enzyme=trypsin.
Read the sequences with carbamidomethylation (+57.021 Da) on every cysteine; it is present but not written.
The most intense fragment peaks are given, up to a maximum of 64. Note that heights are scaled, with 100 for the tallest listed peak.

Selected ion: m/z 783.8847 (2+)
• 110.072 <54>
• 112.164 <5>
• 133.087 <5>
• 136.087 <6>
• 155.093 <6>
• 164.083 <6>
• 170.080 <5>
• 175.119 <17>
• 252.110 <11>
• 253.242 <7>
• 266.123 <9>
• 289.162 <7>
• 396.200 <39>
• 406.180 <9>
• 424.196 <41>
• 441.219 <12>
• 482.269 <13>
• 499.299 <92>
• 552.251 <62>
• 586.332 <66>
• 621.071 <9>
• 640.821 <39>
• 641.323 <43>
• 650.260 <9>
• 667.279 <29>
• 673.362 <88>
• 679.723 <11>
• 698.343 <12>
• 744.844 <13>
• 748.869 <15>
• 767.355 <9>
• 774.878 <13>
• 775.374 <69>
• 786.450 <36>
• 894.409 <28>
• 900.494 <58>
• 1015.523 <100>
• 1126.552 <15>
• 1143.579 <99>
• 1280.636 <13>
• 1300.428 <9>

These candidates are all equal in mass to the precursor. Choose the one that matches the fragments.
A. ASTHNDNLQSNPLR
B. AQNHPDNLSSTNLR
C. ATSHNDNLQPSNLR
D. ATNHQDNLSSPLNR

D - ATNHQDNLSSPLNR. Matched b and y fragment ions: 3 for A, 1 for B, 2 for C and 15 for D.

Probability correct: 0.99
Peak annotations:
110.072 → H immonium
175.119 → y1
252.110 → NH internal
266.123 → HQ internal
289.162 → y2
396.200 → a4
406.180 → b4-H2O
424.196 → b4
482.269 → y4-NH3
499.299 → y4
552.251 → b5
586.332 → y5
640.821 → y11++
641.323 → y11++ iso1
650.260 → b6-NH3
667.279 → b6
673.362 → y6
774.878 → precursor-H2O++
775.374 → precursor-NH3++
786.450 → y7
894.409 → b8
900.494 → y8
1015.523 → y9
1126.552 → y10-NH3
1143.579 → y10
1280.636 → y11